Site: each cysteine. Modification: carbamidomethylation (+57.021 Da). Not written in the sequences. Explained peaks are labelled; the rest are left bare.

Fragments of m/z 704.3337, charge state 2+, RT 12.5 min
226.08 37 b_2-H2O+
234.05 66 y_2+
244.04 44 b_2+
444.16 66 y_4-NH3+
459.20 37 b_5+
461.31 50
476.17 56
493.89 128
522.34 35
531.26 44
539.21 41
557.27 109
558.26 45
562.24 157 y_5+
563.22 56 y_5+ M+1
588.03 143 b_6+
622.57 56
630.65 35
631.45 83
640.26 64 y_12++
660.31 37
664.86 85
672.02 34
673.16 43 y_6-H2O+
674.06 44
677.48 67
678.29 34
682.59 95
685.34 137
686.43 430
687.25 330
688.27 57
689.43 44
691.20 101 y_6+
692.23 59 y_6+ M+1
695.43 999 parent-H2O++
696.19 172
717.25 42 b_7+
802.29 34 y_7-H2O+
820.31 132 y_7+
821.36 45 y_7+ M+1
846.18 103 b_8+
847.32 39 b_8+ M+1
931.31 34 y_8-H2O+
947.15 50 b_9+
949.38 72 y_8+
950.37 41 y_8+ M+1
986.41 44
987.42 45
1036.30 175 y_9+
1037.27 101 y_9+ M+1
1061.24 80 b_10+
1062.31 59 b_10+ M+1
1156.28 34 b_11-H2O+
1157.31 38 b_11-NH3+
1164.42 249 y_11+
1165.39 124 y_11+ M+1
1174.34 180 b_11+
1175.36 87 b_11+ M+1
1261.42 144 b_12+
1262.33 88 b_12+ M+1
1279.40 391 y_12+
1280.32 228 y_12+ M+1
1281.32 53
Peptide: KDGASEEETNLSK
Match confidence: very strong
Alternatives: none in contention
Elemental formula: C56H94N16O26 | Theoretical neutral mass: 1406.6525 Da | Error: +0.2 ppm | Matched intensity: 65% | Bond coverage: 11 of 12 | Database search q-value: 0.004 | Protein match: Carboxylesterase 1D (Ces1d, Q8VCT4) | Residues: 480-492 | Species: Mus musculus | Neutral mass: 1406.653 Da | Cleavage: one end was not made by the enzyme

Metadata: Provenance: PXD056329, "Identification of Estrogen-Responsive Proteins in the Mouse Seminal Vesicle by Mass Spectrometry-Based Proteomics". The sample was sourced from Mus musculus. Conditions of this sample: strain: CD-1; material: seminal vesicle; health: orchidectomized; treatment: vehicle (corn oil); time: 5 days daily injection, 24 h after last dose. The digest was prepared with trypsin. Measurements were performed with LTQ Orbitrap Velos as the instrument. The fragment scans are low resolution (about ±0.5 m/z).